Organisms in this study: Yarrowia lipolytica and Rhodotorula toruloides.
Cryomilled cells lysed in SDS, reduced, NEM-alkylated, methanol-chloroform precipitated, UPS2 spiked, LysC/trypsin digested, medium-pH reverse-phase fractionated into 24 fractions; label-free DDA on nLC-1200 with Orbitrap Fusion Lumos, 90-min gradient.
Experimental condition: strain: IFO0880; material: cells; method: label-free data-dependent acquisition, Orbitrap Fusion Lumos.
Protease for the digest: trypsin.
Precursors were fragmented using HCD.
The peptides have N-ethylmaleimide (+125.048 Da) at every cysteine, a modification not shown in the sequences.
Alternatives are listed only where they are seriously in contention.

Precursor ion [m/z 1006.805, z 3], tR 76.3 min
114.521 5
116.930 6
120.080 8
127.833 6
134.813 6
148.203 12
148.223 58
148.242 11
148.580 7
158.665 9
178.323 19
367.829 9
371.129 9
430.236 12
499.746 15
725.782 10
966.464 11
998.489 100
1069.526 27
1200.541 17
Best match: EGTDSVLHDVFFASTSGQAAPADDVAPSAR (prob. 0.60)
Precursor neutral mass: 3017.393 Da
Fragment assignments: immonium F at 120.080; y4+ at 430.236; y10++ at 499.746; y10+ at 998.489; y11+ at 1069.526; b11+ at 1200.541